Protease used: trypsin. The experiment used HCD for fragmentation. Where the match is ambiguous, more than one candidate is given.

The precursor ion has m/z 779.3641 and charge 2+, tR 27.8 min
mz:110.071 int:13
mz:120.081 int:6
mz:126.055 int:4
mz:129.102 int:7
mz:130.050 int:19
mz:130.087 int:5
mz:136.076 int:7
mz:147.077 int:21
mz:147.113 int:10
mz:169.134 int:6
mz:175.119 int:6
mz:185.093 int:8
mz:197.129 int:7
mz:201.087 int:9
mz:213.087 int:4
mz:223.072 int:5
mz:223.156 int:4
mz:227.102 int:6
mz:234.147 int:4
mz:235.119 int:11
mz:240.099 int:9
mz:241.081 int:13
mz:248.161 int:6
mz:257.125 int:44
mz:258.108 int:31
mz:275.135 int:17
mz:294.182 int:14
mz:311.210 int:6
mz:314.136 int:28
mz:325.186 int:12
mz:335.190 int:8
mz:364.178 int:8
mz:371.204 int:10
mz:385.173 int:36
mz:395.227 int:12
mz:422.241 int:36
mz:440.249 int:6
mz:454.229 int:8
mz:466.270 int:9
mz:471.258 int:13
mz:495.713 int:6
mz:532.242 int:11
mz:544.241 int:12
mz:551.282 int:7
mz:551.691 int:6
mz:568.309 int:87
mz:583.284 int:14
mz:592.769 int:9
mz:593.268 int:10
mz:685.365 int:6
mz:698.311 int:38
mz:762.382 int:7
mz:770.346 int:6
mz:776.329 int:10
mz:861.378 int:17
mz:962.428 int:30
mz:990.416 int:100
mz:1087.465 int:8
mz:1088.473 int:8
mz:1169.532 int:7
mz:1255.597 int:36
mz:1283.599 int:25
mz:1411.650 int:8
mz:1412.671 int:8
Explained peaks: y1 +Q (147.077), y2 +Q (275.135), y4 +PV (471.258), y5 +P (568.309), b3 +VDR (371.204), b5 +PD (583.284), b6 +D (698.311), b7 +Y (861.378), b8 +E (990.416), b8 2+ (495.713), b9 +P (1087.465), b9 2+ (544.241), b10 2+ +P (592.769), b11 +V (1283.599), b12 +Q (1411.650), y1-NH3 (130.050), y2-H2O (257.125), y2-NH3 (258.108), y4-NH3 (454.229), y5-NH3 (551.282), a8 (962.428), a11 (1255.597), int(PV-CO) (169.134), int(PD-CO) (185.093), int(PV) (197.129), int(PD) (213.087), int(EP) (227.102), int(PPV) (294.182), int(PVQ) (325.186), int(PPVQ) (422.241), immonium Y (136.076), b10 2+ iso1 (593.268), b9 iso1 (1088.473)
Putative IDs: {"VDRPDDYEPPVQQ": "very high"}
Chemical formula: C67H100N18O25
Calculated monoisotopic mass: 1556.7107 Da
Backbone bonds with an ion: 9 of 12
Observed mass: 1556.714 Da
Specificity: one end was not made by the enzyme